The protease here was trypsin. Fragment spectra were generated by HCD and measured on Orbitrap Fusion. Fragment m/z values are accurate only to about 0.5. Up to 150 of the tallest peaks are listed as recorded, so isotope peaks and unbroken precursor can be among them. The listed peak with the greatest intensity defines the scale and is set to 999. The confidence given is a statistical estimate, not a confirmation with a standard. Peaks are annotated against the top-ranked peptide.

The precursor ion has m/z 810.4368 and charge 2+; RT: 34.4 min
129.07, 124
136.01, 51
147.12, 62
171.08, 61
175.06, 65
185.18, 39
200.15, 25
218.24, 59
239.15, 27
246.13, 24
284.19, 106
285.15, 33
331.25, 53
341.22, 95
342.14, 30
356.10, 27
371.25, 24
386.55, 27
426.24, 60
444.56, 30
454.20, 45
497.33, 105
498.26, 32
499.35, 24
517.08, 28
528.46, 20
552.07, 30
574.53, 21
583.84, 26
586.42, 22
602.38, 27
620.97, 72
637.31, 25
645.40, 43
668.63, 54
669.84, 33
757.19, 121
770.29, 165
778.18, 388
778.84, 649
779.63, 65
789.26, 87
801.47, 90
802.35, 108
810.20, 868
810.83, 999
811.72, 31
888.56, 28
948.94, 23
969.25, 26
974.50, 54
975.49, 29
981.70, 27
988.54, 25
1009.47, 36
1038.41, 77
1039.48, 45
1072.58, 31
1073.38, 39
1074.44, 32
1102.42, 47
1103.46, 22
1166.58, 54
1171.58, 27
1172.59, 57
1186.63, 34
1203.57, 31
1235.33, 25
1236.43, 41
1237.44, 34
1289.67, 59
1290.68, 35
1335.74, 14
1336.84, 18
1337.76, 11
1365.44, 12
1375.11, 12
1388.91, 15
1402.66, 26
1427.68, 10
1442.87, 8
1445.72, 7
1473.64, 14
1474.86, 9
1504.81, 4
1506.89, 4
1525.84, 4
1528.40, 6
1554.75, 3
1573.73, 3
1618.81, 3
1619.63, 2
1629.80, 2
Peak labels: 147.12: y1 +K, 218.24: y2 +A, 331.25: y3 +I, 1038.41: y10, 1166.58: y11 +K, 583.84: y11++, 171.08: b2 +GL, 284.19: b3 +L, 341.22: b4 +G, 454.20: b5 +I, 1289.67: b13, 1402.66: b14 +I, 1473.64: b15 +A, 129.07: y1-H2O, 200.15: y2-H2O, 586.42: y6-H2O, 988.54: a10, 801.47: p-H2O++, 802.35: p-NH3++, 1039.48: y10 13C, 1290.68: b13 13C
Sequence: GLLGIKGTEM(+15.99)SADIAK 99%
Modified residues: oxidation on M10; Molecular formula: C69H122N18O24S; Calculated mass: 1618.8600 Da; Error: -0.6 ppm; Intensity explained: 19%; Bonds covered: 8 of 15; Residues the ladder does not order: G1-L2, G7-D13